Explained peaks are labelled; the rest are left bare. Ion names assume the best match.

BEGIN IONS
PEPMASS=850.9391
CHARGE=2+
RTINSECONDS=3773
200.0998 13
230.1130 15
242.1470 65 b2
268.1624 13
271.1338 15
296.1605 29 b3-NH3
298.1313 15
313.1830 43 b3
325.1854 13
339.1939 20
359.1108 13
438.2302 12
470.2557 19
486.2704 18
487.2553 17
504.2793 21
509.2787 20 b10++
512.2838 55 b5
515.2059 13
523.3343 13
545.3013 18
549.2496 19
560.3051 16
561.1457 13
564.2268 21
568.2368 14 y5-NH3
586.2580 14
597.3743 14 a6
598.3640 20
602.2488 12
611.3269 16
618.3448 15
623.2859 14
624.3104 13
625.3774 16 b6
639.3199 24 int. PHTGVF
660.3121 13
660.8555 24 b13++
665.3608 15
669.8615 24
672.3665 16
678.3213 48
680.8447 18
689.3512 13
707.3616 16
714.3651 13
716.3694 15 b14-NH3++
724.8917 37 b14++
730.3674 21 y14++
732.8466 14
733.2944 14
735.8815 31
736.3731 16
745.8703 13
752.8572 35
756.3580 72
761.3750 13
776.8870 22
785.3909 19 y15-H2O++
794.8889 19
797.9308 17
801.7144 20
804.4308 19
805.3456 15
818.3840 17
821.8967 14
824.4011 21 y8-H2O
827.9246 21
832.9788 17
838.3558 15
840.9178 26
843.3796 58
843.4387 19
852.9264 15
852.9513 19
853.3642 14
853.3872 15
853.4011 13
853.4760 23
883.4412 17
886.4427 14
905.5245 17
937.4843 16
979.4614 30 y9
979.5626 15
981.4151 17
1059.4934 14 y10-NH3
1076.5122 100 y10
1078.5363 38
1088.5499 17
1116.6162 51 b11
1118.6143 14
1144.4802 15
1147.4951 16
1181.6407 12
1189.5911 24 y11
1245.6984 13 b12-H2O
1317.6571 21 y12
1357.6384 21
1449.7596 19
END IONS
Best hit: LQAAQLPHTGVFGQSF
How sure: firm
Modified residues: none
Molecular formula: C78H117N21O22
Precursor mass error: -2.7 ppm
Backbone bonds with an ion: 10 of 15
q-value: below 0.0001
Order taken from the database: L1-Q2, H8-G10, F12-G13, S15-F16

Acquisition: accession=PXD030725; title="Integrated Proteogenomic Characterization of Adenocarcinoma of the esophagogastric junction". Origin (species): Homo sapiens. The sample: material: esophagogastric junction tissue. For digestion, trypsin was used. MS instrument: autoflex.